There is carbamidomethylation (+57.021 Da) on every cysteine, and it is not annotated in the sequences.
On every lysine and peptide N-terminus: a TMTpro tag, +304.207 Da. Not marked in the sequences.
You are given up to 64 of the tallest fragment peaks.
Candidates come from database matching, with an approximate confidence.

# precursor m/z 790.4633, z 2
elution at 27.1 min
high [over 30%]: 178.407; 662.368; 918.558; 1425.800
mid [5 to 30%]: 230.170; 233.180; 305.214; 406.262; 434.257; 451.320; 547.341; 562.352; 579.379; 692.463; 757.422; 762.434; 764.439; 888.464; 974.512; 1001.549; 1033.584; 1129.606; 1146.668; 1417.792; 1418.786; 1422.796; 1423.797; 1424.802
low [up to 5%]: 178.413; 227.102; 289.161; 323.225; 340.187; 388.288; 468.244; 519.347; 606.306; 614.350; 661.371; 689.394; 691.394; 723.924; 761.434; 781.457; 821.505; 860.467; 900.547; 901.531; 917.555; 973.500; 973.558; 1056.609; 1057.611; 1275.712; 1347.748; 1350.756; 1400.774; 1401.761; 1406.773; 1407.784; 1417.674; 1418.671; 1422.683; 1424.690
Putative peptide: EIDPEIQK 0.80; ELDPEIQK 0.20
These differ only by I and L, which have the same mass.
Fragment assignments, assuming the first:
int PE 227.102
intact tag 305.214
int PEI 340.187
a1 406.262
b1 434.257
y1 451.320
int PEIQ 468.244
a2 519.347
b2 547.341
y2-NH3 562.352
y2 579.379
b3 662.368
y3 692.463
p-H2O²⁺ 781.457
y4 821.505
a5 860.467
b5 888.464
y5-H2O 900.547
y5-NH3 901.531
y5 918.558
a6 973.558
b6 1001.549
y6 1033.584
b7 1129.606
y7 1146.668

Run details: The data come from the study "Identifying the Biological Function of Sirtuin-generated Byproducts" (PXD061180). The sample comes from Homo sapiens. Experimental condition: strain: HCT116; material: cell lysate; extract: soluble fraction after 48-58 °C heat gradient; multiplexed treatments: water control, O-acetyl-ADP-ribose, ADP-ribose, nicotinamide, NAD, AMP (1 mM each). The digest was prepared with trypsin. MS2 spectra: HCD, acquired on Orbitrap Fusion Lumos.